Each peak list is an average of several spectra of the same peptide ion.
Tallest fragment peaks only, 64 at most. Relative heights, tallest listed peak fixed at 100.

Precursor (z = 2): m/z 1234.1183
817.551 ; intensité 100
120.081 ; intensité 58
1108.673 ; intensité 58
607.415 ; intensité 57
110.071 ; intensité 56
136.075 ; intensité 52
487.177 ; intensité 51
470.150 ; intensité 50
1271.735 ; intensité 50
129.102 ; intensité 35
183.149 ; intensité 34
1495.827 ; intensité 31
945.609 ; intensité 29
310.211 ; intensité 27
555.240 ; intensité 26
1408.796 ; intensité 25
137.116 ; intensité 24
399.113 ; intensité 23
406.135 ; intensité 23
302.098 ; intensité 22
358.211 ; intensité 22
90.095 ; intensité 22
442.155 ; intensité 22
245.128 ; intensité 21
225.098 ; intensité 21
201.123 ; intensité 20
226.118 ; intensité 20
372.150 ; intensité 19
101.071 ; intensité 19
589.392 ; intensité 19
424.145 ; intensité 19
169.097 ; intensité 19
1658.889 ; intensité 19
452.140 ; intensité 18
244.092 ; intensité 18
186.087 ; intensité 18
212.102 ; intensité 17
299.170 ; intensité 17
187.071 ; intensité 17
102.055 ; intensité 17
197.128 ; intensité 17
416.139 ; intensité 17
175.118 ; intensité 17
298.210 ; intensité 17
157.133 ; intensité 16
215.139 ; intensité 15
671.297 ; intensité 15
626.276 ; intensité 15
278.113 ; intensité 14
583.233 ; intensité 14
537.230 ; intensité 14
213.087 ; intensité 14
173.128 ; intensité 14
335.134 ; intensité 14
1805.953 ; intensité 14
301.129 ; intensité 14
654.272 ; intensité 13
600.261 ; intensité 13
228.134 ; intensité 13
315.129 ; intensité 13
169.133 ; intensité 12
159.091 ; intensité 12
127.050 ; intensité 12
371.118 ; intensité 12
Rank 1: N(deam)GENALAFYSHYYQ(deam)PLPLVLR (toss-up); or N(deam)GENALAFYSHYYQPLPLVLR(cit) (long shot)
Organism: Escherichia coli
Assignments for the leading candidate:
immonium F 120.081
immonium H 110.071
immonium Y 136.075
b5 487.177
b5-NH3 470.150
PLV internal 310.211
b4-NH3 399.113
b3 302.098
GENA internal 372.150
NAL internal 299.170
immonium E 102.055
b4 416.139
y1 175.118
b7 671.297
b6-NH3 583.233
b7-NH3 654.272
b6 600.261
ENA internal 315.129

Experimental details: The sample was taken from Escherichia coli. Fragmentation by HCD.